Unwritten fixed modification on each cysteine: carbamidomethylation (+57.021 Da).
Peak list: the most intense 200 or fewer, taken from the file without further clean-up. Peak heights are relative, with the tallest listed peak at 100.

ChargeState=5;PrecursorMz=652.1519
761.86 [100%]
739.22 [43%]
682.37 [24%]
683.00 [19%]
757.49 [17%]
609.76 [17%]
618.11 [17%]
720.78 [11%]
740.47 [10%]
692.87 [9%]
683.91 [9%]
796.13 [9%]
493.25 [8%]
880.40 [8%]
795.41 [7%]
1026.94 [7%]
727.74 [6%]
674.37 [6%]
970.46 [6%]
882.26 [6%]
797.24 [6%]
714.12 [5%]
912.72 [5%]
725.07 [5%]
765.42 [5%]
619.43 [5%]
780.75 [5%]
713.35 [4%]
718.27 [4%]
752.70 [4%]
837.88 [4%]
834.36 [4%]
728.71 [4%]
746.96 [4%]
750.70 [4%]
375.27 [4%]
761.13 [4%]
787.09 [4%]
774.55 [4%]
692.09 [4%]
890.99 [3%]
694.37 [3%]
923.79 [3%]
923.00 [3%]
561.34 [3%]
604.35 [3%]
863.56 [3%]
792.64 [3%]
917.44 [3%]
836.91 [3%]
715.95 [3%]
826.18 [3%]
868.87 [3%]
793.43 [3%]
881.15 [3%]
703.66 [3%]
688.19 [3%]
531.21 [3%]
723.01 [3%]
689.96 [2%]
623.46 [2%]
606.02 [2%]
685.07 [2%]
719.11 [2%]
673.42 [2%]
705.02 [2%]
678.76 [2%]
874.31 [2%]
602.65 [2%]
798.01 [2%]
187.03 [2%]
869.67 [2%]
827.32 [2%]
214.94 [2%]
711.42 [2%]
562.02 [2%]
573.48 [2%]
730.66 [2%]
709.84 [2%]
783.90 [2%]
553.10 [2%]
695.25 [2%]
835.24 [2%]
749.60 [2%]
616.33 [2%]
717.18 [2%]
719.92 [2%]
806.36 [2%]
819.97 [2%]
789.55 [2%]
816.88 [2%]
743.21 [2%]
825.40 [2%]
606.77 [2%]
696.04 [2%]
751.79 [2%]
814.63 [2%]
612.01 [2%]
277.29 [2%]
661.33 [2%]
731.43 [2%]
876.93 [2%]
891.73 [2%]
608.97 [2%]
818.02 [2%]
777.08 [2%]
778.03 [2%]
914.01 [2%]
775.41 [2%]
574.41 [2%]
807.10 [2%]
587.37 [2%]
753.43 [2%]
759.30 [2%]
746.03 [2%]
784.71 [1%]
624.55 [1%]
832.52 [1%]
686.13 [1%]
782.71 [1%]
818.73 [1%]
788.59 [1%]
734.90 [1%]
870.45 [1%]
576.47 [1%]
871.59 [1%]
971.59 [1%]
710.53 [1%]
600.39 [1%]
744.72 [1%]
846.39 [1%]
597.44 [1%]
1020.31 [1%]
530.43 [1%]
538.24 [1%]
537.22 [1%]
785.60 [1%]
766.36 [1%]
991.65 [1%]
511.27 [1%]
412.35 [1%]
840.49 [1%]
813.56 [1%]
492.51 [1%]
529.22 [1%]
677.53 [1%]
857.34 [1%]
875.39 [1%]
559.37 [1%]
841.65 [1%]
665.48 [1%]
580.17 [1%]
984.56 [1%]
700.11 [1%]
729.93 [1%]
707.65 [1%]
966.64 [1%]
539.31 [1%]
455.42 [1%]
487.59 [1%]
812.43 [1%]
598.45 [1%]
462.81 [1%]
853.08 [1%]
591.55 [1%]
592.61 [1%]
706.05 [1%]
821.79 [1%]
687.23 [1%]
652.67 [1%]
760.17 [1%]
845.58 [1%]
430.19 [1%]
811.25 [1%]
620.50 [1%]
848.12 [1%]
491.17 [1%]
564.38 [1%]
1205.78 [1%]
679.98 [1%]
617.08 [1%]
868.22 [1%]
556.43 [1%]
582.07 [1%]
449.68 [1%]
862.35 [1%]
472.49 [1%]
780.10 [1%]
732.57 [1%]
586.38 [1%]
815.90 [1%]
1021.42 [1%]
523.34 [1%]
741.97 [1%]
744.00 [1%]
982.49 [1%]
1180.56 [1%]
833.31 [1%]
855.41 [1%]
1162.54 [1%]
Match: DVFEKWNTGKLDSFLIEITRDVLRYKA - near certain
Modifications: none
Calculated mass: 3255.7292 Da
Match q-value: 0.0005
Protein: 6-phosphogluconate dehydrogenase, decarboxylating (SPBC660.16, P78812)
Organism: Schizosaccharomyces pombe
Assignments:
mz,ion
618.11,y10 2+
682.37,y11 2+
739.22,y12 2+
912.72,y15 2+
619.43,b5
890.99,b15 2+
620.50,b5 M+1

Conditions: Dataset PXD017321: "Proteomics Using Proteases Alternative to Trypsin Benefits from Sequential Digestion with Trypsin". Organism(s): Schizosaccharomyces pombe OY26. MS2 spectra: CID, acquired on LTQ Orbitrap Elite. Fragment m/z values are accurate only to about 0.5.